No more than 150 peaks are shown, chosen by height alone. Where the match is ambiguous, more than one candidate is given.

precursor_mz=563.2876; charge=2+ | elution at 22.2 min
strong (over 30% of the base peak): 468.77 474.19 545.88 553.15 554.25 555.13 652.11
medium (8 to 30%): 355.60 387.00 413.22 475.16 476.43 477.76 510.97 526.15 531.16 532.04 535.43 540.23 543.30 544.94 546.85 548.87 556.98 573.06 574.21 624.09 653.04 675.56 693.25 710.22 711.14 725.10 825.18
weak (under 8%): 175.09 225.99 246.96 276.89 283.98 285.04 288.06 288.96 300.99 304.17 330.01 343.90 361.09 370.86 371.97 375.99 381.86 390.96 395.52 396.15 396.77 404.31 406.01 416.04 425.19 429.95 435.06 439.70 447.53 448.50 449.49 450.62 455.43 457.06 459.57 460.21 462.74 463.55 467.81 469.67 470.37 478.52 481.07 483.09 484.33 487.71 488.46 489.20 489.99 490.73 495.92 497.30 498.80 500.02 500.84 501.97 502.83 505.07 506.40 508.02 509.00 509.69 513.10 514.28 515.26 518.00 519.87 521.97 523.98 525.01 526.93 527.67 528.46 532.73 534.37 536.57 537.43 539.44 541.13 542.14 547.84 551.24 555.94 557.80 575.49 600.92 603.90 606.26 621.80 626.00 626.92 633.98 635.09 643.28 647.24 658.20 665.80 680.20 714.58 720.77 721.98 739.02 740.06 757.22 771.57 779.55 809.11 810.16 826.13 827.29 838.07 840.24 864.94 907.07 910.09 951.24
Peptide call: GNEDHVSVIR
Confidence in the match: 0.99
Other candidates: nothing close
Elemental formula: C46H76N16O17
Monoisotopic mass: 1124.5574 Da
Error: +2.9 ppm
Explained intensity: 39%
Bonds covered: 8 of 9
Order not shown by the fragments: G1-N2
Ions assigned: 175.09 y1, 288.06 y2, 387.00 y3, 474.19 y4, 573.06 y5, 710.22 y6, 355.60 y6++, 825.18 y7, 413.22 y7++, 477.76 y8++, 300.99 b3, 416.04 b4, 553.15 b5, 652.11 b6, 951.24 b9, 693.25 y6-NH3, 468.77 y8-H2O++, 283.98 b3-NH3, 624.09 a6, 554.25 precursor-H2O++, 653.04 b6 isotope, 826.13 y7 isotope

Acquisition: Digest: trypsin. Peptide fragmentation: CID. Fragments were measured at unit resolution, so match them within 0.5 m/z.